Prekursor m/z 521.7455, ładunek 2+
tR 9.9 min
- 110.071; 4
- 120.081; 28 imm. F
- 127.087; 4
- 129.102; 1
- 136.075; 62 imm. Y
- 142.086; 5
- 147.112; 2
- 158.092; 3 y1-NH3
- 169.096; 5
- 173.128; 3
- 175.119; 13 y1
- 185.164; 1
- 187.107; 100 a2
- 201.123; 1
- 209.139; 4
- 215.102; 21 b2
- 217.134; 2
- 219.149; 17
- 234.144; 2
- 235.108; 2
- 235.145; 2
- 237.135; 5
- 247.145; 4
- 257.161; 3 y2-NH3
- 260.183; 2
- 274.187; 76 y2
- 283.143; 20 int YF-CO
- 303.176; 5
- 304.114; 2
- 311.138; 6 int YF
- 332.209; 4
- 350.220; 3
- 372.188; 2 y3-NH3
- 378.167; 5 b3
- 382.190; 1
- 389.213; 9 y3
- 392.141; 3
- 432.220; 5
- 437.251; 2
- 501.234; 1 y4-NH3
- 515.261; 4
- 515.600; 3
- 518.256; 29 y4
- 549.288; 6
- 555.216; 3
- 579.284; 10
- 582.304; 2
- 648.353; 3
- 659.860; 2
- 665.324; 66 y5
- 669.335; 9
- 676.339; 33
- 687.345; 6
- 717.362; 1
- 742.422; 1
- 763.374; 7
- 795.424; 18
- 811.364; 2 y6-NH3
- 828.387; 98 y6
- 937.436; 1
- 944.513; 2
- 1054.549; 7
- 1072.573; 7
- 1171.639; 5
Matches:
1. DVYFEDVR: 99%
PTMs: none | Elemental formula: C47H67N11O16 | Monoisotopic mass: 1041.4767 Da | Error: -0.3 ppm | Share of listed intensity explained: 71% | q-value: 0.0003 | Order not fixed by the main ion series: D1-V2

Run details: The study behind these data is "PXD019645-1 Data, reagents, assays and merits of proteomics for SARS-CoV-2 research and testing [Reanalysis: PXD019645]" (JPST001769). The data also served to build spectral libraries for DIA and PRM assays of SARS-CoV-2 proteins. Proteins were proteolysed with trypsin. What were the spectra measured on? Orbitrap Fusion Lumos.